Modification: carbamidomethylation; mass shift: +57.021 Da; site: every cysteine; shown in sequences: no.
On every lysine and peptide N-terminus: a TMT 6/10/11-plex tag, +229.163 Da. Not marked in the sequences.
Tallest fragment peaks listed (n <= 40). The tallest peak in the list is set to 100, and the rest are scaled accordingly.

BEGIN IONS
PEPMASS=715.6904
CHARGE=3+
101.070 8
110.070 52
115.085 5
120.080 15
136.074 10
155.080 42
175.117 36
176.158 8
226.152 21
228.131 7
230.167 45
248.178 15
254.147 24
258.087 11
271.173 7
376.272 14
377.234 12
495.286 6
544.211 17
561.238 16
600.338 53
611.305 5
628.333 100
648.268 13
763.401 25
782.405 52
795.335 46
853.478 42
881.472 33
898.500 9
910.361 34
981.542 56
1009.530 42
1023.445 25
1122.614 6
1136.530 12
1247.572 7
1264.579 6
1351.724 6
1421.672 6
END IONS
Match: FNHPGVQLIDFSPCER
Confidence: secure
Alternative assignments: n/a
Precursor mass error: -8.5 ppm; Matched intensity: 80%; Bond coverage: 11 of 15; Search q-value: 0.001; Protein match: RRM domain-containing protein (NEMVEDRAFT_v1g113484, A7SCN6); Position in protein: 205-220; Protein's organism: Nematostella vectensis; Measured neutral mass: 2144.049 Da
Fragment ions: 101.070 -> Imm-Q, 110.070 -> Imm-H, 120.080 -> Imm-F, 155.080 -> int PG, 175.117 -> y1, 228.131 -> int VQ, 230.167 -> intact tag, 254.147 -> int PGV, 258.087 -> int PC, 377.234 -> b1, 495.286 -> int PGVQL, 544.211 -> y4-NH3, 561.238 -> y4, 600.338 -> a3, 611.305 -> b3-NH3, 628.333 -> b3, 648.268 -> y5, 782.405 -> b5, 795.335 -> y6, 853.478 -> a6, 881.472 -> b6, 910.361 -> y7, 1009.530 -> b7, 1023.445 -> y8, 1122.614 -> b8, 1136.530 -> y9, 1264.579 -> y10

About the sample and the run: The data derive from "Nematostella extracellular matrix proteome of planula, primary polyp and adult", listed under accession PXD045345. The sample is from Nematostella vectensis. Sample conditions: material: decellularized mesoglea (extracellular matrix). Protein cleavage by trypsin. Mass spectrometer used: Q Exactive.